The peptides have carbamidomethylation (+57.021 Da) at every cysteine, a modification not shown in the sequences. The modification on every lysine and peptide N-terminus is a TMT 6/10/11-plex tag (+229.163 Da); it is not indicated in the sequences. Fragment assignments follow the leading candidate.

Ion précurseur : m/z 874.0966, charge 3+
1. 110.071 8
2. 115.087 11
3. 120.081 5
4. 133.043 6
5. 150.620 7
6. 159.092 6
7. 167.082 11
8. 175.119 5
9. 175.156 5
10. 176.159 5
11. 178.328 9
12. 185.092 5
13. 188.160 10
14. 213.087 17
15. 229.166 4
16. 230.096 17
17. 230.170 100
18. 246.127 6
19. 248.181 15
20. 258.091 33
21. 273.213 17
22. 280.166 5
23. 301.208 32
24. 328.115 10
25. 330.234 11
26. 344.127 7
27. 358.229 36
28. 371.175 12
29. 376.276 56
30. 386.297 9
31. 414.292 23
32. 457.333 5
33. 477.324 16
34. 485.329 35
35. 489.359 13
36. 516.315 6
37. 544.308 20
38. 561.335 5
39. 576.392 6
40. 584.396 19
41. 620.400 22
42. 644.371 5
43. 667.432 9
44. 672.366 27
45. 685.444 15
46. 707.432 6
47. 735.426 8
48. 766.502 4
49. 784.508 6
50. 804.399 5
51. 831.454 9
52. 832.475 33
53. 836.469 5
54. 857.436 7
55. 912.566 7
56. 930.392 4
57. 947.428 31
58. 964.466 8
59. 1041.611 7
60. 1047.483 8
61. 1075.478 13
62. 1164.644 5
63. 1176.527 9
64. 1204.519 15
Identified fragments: 133.043 -> C(cam) immonium | 159.092 -> W immonium | 230.170 -> cleaved tag | 328.115 -> int. DPD | 330.234 -> a1 | 344.127 -> int. PDM | 358.229 -> b1 | 371.175 -> int. PCL | 376.276 -> y1 | 489.359 -> y2 | 516.315 -> a2 | 544.308 -> b2 | 620.400 -> y3 | 644.371 -> a3 | 672.366 -> b3 | 735.426 -> y4 | 832.475 -> y5 | 930.392 -> b5-NH3 | 947.428 -> b5 | 1047.483 -> a6 | 1075.478 -> b6 | 1176.527 -> a7 | 1204.519 -> b7
Candidate peptides:
1. QWQCDQEPCLVDPDMIK [secure, 99%]
PTMs: only the fixed ones
Elemental formula: C107[13C]8H180N26[15N]2O35S3
Mass error: +5.4 ppm
Share of listed intensity explained: 51%
Backbone bonds with an ion: 11 of 16
Species: Homo sapiens
Stretches of unproven order: C4-D5, P8-D12

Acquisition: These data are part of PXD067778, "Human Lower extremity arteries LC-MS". This sample is of Homo sapiens origin. Sample details: material: lower extremity artery. The enzyme used for digestion was trypsin. Instrument used: TripleTOF 5600. Fragmentation used: HCD.